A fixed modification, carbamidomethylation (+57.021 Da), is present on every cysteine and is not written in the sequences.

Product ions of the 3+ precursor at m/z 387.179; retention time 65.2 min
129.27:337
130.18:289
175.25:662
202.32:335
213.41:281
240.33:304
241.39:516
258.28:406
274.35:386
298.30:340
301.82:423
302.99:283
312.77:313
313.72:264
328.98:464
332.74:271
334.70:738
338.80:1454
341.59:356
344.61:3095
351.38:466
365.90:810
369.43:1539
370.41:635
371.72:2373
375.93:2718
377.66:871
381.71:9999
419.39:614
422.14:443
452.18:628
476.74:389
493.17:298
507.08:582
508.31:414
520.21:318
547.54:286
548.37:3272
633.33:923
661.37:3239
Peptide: QEEEKM[Oxidation]HGR (more likely than not, 75%)
Peak assignments:
129.27:337 ?
130.18:289 ?
175.25:662 y1
202.32:335 ?
213.41:281 ?
240.33:304 ?
241.39:516 ?
258.28:406 b2
274.35:386 ?
298.30:340 ?
301.82:423 ?
302.99:283 ?
312.77:313 ?
313.72:264 ?
328.98:464 ?
332.74:271 ?
334.70:738 ?
338.80:1454 y8-H2O+++
341.59:356 ?
344.61:3095 y8+++
351.38:466 ?
365.90:810 ?
369.43:1539 y3
370.41:635 ?
371.72:2373 ?
375.93:2718 ?
377.66:871 ?
381.71:9999 ?
419.39:614 ?
422.14:443 ?
452.18:628 ?
476.74:389 ?
493.17:298 ?
507.08:582 ?
508.31:414 ?
520.21:318 ?
547.54:286 ?
548.37:3272 ?
633.33:923 ?
661.37:3239 ?

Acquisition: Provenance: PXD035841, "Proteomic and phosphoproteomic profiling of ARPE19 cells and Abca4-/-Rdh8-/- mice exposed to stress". The study covers Homo sapiens and Mus musculus. Sample conditions: genotype: Abca4-/-Rdh8-/- double knockout; material: retina. The peptides come from proteins digested with trypsin. Recorded with HCD fragmentation (instrument: Orbitrap Fusion Lumos). Fragments were measured at unit resolution, so match them within 0.5 m/z.